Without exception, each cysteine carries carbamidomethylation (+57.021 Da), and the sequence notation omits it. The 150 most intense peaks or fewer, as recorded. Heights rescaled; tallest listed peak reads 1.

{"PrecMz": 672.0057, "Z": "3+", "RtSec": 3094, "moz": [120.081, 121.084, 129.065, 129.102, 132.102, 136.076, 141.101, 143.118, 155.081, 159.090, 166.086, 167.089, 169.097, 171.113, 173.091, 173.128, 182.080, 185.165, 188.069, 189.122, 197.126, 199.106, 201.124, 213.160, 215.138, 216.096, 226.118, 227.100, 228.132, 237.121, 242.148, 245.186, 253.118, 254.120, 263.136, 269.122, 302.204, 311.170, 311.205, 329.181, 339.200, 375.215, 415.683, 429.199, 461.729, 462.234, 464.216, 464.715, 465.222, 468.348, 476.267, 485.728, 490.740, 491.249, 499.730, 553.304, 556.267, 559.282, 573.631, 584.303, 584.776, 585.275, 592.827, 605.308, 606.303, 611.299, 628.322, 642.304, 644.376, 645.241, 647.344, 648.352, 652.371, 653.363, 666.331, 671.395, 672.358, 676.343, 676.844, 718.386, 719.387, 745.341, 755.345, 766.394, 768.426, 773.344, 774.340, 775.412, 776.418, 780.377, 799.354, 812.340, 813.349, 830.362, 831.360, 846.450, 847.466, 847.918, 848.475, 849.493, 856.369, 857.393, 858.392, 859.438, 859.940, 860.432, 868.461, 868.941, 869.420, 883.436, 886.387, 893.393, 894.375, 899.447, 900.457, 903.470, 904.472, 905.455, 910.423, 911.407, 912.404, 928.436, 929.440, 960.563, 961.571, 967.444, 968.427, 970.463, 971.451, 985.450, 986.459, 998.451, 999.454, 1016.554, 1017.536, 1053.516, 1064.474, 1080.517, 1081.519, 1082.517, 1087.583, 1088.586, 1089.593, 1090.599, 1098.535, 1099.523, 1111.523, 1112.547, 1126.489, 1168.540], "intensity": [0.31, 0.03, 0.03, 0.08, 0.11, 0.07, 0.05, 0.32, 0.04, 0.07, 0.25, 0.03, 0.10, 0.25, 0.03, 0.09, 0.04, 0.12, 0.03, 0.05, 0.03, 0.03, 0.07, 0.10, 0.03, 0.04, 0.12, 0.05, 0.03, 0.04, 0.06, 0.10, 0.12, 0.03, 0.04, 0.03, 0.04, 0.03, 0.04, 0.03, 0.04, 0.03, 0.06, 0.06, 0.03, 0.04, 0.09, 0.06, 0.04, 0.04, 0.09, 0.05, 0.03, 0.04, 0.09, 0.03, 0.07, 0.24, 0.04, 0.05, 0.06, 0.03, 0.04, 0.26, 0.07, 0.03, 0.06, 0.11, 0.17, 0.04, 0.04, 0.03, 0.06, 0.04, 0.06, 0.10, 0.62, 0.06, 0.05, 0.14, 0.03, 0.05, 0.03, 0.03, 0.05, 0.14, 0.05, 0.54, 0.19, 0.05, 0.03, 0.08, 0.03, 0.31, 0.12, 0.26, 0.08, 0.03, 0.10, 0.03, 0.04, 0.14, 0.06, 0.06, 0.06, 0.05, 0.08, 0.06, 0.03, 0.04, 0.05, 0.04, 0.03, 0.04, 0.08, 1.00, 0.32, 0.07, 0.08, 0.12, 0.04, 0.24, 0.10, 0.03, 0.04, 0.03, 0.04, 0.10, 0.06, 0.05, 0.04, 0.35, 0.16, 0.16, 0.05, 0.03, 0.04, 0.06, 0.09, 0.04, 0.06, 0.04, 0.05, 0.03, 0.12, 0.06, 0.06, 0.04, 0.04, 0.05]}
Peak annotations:
129.065: int. GA
132.102: y1
141.101: int. PA-CO
155.081: int. GP
169.097: int. PA
171.113: y2-H2O
189.122: y2
226.118: int. GPA
242.148: int. ALG
269.122: b2-NH3
339.200: int. GPAL
415.683: b8²⁺
464.216: b9²⁺
464.715: b9²⁺ M+1
476.267: y4
499.730: b10²⁺
556.267: b11²⁺
584.303: y12-NH3²⁺
584.776: b12²⁺
585.275: b12²⁺ M+1
592.827: y12²⁺
605.308: y5
611.299: b13-H2O²⁺
642.304: b6
666.331: precursor-NH3³⁺
718.386: y6
719.387: y6 M+1
755.345: b7-H2O
773.344: b7
775.412: y7
776.418: y7 M+1
812.340: b8-H2O
813.349: b8-H2O M+1
830.362: b8
831.360: b8 M+1
846.450: y8
847.918: b17²⁺
903.470: y9
904.472: y9 M+1
970.463: a10
998.451: b10
999.454: b10 M+1
1016.554: y10
1087.583: y11
1088.586: y11 M+1
1111.523: b11
1168.540: b12
Sequence: ERMGPAMGPALGAGIERMGL (99%)
Elemental formula: C84H144N26O25S3; Calculated monoisotopic mass: 2012.9958 Da; Precursor mass error: -0.3 ppm; Matched intensity: 46%; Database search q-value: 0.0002; From protein: Heterogeneous nuclear ribonucleoprotein M (HNRNPM, P52272); Location: 590-609; Order taken from the database: E1-A6

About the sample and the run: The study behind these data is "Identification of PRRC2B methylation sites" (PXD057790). The sample originates from Homo sapiens. Sample conditions: strain: HEK 293T; extract: chymotrypsin digest. The protease used was chymotrypsin. Tandem mass spectra were obtained on Q Exactive by means of HCD fragmentation.